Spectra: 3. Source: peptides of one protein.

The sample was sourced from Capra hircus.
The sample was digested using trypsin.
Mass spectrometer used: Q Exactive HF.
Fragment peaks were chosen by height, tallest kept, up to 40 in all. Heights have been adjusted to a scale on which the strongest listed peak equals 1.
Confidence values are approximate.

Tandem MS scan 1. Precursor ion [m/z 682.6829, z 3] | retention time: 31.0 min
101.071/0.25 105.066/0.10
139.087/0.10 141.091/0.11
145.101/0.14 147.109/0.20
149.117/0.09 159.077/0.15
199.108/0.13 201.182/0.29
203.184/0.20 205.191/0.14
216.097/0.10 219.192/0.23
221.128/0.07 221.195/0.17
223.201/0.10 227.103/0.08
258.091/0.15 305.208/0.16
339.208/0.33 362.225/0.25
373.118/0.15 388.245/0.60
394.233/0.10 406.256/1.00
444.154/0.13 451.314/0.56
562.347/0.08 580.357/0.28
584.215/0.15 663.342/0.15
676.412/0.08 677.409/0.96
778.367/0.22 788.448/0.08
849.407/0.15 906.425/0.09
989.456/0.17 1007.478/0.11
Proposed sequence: (itraq8)-TPC(cam)N(deam)AGTFSQPEK(itraq8) (high, 99%)
Peaks accounted for: [(101.071, "immonium Q"), (159.077, "int(GT)"), (199.108, "int(PE-CO)"), (216.097, "int(SQ)"), (227.103, "int(PE)"), (258.091, "int(PC(cam))"), (305.208, "intact tag"), (339.208, "y3++"), (373.118, "int(PC(cam)N(deam))"), (394.233, "y4-H2O++"), (406.256, "b1+"), (444.154, "int(PC(cam)N(deam)A)"), (451.314, "y1+"), (562.347, "y2-H2O+"), (580.357, "y2+"), (663.342, "b3+"), (677.409, "y3+"), (778.367, "b4+"), (788.448, "y4-NH3+"), (849.407, "b5+"), (906.425, "b6+"), (989.456, "b7-H2O+"), (1007.478, "b7+")]

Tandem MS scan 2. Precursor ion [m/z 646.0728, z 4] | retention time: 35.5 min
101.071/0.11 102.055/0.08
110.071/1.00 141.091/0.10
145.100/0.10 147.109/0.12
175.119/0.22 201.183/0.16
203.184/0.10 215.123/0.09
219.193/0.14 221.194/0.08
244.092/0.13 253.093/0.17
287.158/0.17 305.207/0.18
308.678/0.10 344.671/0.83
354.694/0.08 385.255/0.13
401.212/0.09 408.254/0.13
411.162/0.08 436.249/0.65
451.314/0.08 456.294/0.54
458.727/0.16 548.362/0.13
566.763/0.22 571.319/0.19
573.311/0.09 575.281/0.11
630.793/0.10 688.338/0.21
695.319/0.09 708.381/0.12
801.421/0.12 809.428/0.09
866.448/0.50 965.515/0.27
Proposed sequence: (itraq8)-MHDLN(deam)TDQENLVGTHDAPIR (fairly high, 95%)
Peaks accounted for: [(101.071, "immonium Q"), (102.055, "immonium E"), (110.071, "immonium H"), (175.119, "y1+"), (244.092, "int(DQ)"), (253.093, "int(HD)"), (287.158, "b2++"), (344.671, "b3++"), (354.694, "y6++"), (385.255, "y3+"), (401.212, "b4++"), (408.254, "a1+"), (411.162, "int(GTHD)"), (436.249, "b1+"), (456.294, "y4+"), (458.727, "b5++"), (566.763, "b7++"), (571.319, "y5+"), (573.311, "b2+"), (630.793, "b8++"), (688.338, "b3+"), (695.319, "b9++"), (708.381, "y6+"), (801.421, "b4+"), (809.428, "y7+"), (866.448, "y8+"), (965.515, "y9+")]

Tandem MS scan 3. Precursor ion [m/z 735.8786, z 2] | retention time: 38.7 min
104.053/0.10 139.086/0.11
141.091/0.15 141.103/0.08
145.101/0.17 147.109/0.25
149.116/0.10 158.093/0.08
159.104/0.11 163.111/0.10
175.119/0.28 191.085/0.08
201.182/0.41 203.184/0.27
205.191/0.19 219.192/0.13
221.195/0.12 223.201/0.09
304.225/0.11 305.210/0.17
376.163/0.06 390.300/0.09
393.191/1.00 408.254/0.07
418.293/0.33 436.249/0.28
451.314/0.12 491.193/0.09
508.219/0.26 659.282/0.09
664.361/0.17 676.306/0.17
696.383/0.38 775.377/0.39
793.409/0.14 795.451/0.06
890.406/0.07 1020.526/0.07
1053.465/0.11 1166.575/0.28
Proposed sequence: (itraq8)-LYDVPAN(deam)SMR (high, 99%)
Peaks accounted for: [(104.053, "immonium M"), (158.093, "y1-NH3+"), (175.119, "y1+"), (305.210, "intact tag"), (376.163, "y3-NH3+"), (390.300, "a1+"), (393.191, "y3+"), (418.293, "b1+"), (491.193, "y4-NH3+"), (508.219, "y4+"), (659.282, "y6-NH3+"), (676.306, "y6+"), (696.383, "b3+"), (775.377, "y7+"), (795.451, "b4+"), (890.406, "y8+"), (1053.465, "y9+")]

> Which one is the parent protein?
Mitotic checkpoint protein BUB3 (BUB3, A0A8C2SJY5).

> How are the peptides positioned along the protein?
LYDVPANSMR (41-50), MHDLNTDQENLVGTHDAPIR (81-100), TPCNAGTFSQPEK (127-139).

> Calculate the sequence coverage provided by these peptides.
They account for 43 of the protein's 368 residues (12%).